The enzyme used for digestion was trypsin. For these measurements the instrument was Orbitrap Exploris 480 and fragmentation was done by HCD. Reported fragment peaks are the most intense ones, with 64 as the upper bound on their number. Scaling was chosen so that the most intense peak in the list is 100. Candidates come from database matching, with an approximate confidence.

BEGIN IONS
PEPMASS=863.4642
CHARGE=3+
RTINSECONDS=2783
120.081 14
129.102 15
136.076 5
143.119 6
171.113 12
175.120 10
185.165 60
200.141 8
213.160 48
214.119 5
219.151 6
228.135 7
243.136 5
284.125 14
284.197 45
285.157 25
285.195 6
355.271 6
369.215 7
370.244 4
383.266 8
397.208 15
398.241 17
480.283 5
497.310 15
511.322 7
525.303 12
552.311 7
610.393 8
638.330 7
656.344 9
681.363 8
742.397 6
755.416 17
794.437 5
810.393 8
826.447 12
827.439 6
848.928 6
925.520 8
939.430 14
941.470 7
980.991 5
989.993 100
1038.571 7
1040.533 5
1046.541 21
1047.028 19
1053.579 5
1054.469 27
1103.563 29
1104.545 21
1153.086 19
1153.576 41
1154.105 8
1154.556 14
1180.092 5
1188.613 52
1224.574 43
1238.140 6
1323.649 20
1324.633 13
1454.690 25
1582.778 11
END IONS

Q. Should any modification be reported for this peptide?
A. No.

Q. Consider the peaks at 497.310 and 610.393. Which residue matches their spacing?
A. They sit 113.083 apart, and that matches leucine or isoleucine (L/I) (residue mass 113.084).

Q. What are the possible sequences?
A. IVAVNLPGEIKMVAVDEEETYLR, confident, 99%

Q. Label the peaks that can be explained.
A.
175.12	y(1)
552.31	y(4)
681.36	y(5)
810.39	y(6)
939.43	y(7)
1054.47	y(8)
1224.57	y(10)
1323.65	y(11)
1454.69	y(12)
1582.78	y(13)
941.47	y(16)++
989.99	y(17)++
1046.54	y(18)++
1103.56	y(19)++
1153.09	y(20)++
1188.61	y(21)++
1238.14	y(22)++
213.16	b(2)
284.20	b(3)
383.27	b(4)
497.31	b(5)
610.39	b(6)
980.99	y(17)-H2O++
1180.09	y(21)-NH3++
480.28	b(5)-NH3
185.17	a(2)
355.27	a(4)
143.12	int VA-CO
171.11	int VA
200.14	int NL-CO
214.12	int VN
228.14	int NL
243.14	int EI
284.13	int PGE
285.16	int AVN
397.21	int LPGE
398.24	int AVNL
525.30	int PGEIK
656.34	int PGEIKM
136.08	immonium Y

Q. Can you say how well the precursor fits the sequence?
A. The calculated value is m/z 863.4595, and the resulting error is +5.4 ppm.